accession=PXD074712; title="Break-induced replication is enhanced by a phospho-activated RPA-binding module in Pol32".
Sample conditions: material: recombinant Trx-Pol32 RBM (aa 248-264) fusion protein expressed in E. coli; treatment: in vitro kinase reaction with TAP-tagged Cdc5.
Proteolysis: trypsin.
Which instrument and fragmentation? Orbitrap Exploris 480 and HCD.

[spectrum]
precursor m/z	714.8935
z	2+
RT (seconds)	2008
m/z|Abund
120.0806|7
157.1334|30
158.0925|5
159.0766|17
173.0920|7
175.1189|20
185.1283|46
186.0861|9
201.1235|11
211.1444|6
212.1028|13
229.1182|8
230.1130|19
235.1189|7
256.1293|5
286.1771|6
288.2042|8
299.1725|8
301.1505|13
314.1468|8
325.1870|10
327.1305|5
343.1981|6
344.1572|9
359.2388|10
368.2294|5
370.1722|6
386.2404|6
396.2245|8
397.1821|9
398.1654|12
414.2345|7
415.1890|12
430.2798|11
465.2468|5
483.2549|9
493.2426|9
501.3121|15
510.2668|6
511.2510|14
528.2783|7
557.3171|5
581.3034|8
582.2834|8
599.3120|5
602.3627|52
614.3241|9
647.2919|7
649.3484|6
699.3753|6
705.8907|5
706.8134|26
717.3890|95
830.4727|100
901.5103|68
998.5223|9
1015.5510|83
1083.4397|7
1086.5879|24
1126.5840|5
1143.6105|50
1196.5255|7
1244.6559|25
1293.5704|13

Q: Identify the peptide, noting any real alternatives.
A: LATGANALDTAAAIR
Est. probability: 99%

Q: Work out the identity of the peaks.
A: 175.1189 [y1]; 288.2042 [y2]; 359.2388 [y3]; 430.2798 [y4]; 501.3121 [y5]; 602.3627 [y6]; 717.3890 [y7]; 830.4727 [y8]; 901.5103 [y9]; 1015.5510 [y10]; 1086.5879 [y11]; 1143.6105 [y12]; 1244.6559 [y13]; 185.1283 [b2]; 286.1771 [b3]; 343.1981 [b4]; 414.2345 [b5]; 528.2783 [b6]; 599.3120 [b7]; 158.0925 [y1-NH3]; 699.3753 [y7-H2O]; 998.5223 [y10-NH3]; 1126.5840 [y12-NH3]; 614.3241 [y13-NH3(2+)]; 649.3484 [y14-H2O(2+)]; 325.1870 [b4-H2O]; 396.2245 [b5-H2O]; 510.2668 [b6-H2O]; 511.2510 [b6-NH3]; 581.3034 [b7-H2O]; 582.2834 [b7-NH3]; 157.1334 [a2]; 386.2404 [a5]; 705.8907 [p-H2O(2+)]; 159.0766 [int TG]; 173.0920 [int AT]; 186.0861 [int AN]; 201.1235 [int LD-CO]; 212.1028 [int ATG-H2O]; 229.1182 [int LD]; 230.1130 [int ATG]; 299.1725 [int NAL]; 301.1505 [int ATGA]; 314.1468 [int GANA]; 344.1572 [int TGAN]

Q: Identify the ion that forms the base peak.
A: m/z 830.4727 = y8; the last 8 residues (LDTAAAIR), charge 1+.

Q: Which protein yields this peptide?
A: Multidrug efflux pump subunit AcrB (acrB, P31224, Escherichia coli), residues 293 to 307.

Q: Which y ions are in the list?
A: y1, y2, y3, y4, y5, y6, y7, y8, y9, y10, y11, y12 and y13.

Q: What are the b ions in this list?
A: b2, b3, b4, b5, b6 and b7.